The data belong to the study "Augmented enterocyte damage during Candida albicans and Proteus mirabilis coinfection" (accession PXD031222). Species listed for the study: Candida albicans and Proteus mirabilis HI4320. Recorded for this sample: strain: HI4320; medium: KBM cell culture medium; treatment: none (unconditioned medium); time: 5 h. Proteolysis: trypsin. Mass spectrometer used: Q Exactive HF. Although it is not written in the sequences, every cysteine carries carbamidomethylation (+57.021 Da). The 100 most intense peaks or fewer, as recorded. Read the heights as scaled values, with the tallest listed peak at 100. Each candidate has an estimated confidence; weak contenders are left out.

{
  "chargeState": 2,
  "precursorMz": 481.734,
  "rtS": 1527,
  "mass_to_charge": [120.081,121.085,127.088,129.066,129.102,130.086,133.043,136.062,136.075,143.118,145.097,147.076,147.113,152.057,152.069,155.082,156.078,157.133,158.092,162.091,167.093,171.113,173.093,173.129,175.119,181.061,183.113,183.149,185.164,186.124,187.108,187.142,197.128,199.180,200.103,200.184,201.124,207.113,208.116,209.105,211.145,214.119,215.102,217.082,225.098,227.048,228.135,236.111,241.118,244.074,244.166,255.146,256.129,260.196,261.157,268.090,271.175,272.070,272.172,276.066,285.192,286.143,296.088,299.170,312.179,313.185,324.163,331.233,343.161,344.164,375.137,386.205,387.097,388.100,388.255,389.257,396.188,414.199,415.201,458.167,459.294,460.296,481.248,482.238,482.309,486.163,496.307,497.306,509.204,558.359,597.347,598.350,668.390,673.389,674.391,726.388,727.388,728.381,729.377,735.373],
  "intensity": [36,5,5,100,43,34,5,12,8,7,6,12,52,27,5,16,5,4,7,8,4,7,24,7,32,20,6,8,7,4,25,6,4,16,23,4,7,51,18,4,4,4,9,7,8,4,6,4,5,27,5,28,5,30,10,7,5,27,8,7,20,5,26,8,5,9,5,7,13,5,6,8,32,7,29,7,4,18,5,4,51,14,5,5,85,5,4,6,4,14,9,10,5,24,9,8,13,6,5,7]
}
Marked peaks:
  147.113 y1 +K
  260.196 y2 +I
  331.233 y3 +A
  388.255 y4 +G
  459.294 y5 +A
  558.359 y6 +V
  673.389 y7 +D
  129.102 y1-H2O
  130.086 y1-NH3
  271.175 y6-NH3^2+
  272.070 b2-H2O
  387.097 b3-H2O
  486.163 b4-H2O
  200.103 int. AGA
  228.135 int. VAG
  299.170 int. VAGA
  313.185 int. AGAI
  343.161 int. DVAG
  133.043 Imm-C(cam)
  344.164 int. DVAG M+1
  388.100 b3-H2O M+1
  389.257 y4 M+1
  460.296 y5 M+1
  674.391 y7 M+1
Possible sequences: {"ECDVAGAIK": "99%"}
Mods: only the fixed ones
Calculated mass: 961.4539 Da
Matched intensity: 33%
Order not shown by the fragments: E1-C2